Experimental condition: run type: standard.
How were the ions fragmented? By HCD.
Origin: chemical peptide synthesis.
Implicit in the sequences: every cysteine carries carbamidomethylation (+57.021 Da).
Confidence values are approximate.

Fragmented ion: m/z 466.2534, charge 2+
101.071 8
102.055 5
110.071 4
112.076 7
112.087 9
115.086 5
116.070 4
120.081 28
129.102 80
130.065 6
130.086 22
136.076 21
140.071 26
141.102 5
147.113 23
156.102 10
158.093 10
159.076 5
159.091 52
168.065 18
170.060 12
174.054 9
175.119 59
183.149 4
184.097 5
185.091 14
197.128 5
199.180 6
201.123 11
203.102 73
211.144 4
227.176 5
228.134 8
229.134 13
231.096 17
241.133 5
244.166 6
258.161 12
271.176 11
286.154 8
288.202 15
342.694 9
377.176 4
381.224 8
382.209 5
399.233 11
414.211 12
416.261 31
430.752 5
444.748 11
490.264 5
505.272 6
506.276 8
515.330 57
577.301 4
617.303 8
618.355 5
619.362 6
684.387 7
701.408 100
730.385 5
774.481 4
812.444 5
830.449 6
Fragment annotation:
* 175.119 = y1+ +R
* 288.202 = y2+ +I
* 416.261 = y3+ +Q
* 515.330 = y4+ +V
* 701.408 = y5+ +W
* 830.449 = y6+ +E
* 231.096 = b2+ +TE
* 158.093 = y1-NH3+
* 271.176 = y2-NH3+
* 399.233 = y3-NH3+
* 684.387 = y5-NH3+
* 342.694 = y5-NH3++
* 812.444 = y6-H2O+
* 203.102 = a2+
* 228.134 = int. VQ
* 258.161 = int. WV-CO
* 286.154 = int. WV
* 414.211 = int. WVQ
* 101.071 = immonium Q
* 102.055 = immonium E
* 112.087 = immonium R-NH3
* 159.091 = immonium W
Suggested sequence: TEWVQIR (0.99)
Elemental formula: C42H66N12O12; Calculated mass: 930.4923 Da; Share of listed intensity explained: 54%; Observed mass: 930.492 Da; Residues the ladder does not order: none